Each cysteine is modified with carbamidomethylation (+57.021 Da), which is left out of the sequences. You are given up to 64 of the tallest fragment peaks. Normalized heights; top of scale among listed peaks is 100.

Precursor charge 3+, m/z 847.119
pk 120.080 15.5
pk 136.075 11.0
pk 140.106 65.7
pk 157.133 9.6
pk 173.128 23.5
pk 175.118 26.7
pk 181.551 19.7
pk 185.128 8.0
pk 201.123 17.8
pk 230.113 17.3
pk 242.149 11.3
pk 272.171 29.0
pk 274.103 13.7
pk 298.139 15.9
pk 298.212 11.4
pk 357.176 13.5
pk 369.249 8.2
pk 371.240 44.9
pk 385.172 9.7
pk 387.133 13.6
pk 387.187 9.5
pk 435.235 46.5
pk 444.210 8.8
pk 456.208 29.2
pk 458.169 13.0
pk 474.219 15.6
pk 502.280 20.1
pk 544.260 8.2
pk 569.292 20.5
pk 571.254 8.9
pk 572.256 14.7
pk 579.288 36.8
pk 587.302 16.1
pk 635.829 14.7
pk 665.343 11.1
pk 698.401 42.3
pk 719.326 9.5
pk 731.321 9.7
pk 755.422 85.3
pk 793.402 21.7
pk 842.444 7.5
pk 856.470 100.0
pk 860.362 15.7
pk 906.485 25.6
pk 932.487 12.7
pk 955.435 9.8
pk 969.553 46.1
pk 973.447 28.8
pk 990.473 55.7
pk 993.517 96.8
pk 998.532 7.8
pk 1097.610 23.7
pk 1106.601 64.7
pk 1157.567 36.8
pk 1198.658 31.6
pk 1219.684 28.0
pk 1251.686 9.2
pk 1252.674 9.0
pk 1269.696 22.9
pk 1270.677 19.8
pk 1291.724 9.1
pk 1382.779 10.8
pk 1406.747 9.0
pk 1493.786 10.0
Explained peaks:
175.12: y1
371.24: y3
502.28: y4
698.40: y6
755.42: y7
856.47: y8
969.55: y9
1097.61: y10
1198.66: y11
1269.70: y12
1382.78: y13
185.13: b1
242.15: b2
357.18: b3
444.21: b4
731.32: b7
860.36: b8
973.45: b9
1157.57: b10
579.29: b10^2
635.83: b11^2
842.44: b15^2
1251.69: y12-H2O
1252.67: y12-NH3
955.44: b9-H2O
157.13: a1
230.11: internal TQ
298.21: internal LK(+56.03)
369.25: internal K(+56.03)LA
Candidate sequences:
1) (+56.03)-KGDSSAEELK(+56.03)LATQLTGPVMPVR 75%
2) K(+56.03)GDSSAEELK(+56.03)LATQLTGPVMPVR 10%
Same sequence; the site is what is uncertain.
From protein: Large ribosomal subunit protein eL13 (RPL13, P26373)
Species: Homo sapiens
Neutral mass: 2538.335 Da

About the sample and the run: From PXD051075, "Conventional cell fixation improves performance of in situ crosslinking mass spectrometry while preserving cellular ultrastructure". The study covers Escherichia coli and Homo sapiens. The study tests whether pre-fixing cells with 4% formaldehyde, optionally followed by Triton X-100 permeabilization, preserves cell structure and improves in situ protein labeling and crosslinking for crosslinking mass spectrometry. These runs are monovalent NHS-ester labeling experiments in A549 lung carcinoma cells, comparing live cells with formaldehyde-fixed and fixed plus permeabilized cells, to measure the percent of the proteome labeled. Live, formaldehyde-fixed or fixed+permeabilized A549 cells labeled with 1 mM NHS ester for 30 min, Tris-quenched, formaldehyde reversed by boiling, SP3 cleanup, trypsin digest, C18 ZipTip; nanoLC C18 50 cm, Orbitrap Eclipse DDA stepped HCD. Peptides were generated by digestion with trypsin. Data were collected with HCD fragmentation on Orbitrap Eclipse.